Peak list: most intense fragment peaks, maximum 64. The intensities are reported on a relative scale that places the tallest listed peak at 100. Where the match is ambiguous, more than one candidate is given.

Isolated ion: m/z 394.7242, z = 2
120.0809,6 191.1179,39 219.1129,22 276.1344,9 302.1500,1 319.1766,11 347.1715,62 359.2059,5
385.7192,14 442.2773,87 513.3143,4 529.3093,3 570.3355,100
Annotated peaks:
y6 570.3355
y4 442.2773
b4 347.1715
a2 191.1179
b2 219.1129
precursor-H2O++ 385.7192
a4 319.1766
b3 276.1344
imm F 120.0809
y7++ 359.2059
y5 513.3143
Putative peptide: AFGAPIGR, 99%
Modified residues: none | Mass error: -0.3 ppm | Matched intensity: 99% | Observed mass: 787.434 Da

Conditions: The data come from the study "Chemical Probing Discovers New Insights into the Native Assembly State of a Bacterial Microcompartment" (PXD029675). Derived from Salmonella enterica subsp. enterica serovar Typhimurium str. LT2. The sample: strain: LT2; treatment: DSSO cross-linker. Enzyme used for proteolysis: trypsin. Peptides were fragmented with CID and the spectra were recorded on Orbitrap Fusion Lumos.